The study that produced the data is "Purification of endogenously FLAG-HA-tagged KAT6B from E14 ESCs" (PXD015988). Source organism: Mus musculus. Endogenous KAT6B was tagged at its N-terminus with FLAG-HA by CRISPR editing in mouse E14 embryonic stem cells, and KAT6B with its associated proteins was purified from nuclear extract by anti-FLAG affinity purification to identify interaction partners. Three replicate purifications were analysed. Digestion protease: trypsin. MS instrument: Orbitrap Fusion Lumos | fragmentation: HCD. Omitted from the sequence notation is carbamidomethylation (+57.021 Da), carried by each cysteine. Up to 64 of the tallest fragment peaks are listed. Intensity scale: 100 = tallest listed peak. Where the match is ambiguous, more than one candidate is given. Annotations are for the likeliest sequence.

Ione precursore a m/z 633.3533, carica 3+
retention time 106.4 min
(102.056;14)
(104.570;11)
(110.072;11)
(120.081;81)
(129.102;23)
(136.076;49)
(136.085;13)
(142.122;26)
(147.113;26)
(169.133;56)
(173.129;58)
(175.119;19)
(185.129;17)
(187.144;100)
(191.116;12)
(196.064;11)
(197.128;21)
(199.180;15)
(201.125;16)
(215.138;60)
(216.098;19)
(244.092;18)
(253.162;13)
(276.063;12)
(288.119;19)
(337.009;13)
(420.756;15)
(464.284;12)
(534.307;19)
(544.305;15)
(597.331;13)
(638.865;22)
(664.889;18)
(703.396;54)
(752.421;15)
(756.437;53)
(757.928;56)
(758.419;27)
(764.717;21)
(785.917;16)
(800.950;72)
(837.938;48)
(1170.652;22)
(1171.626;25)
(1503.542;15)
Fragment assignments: 102.06 imm(E), 110.07 imm(H), 129.10 y1-H2O, 147.11 y1, 187.14 y3 2+, 197.13 b2-H2O, 215.14 b2, 288.12 internal-TDA, 544.31 b5, 597.33 b6-H2O, 785.92 y14 2+, 1170.65 y10
Peptide matches:
* LTLTDAITEETTHVIIK	0.90
Theoretical neutral mass: 1897.0408 Da | Backbone bonds with an ion: 6 of 16 | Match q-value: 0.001 | Source protein: Breast cancer type 1 susceptibility protein homolog (Brca1, P48754) | Protein's organism: Mus musculus | Measured neutral mass: 1897.038 Da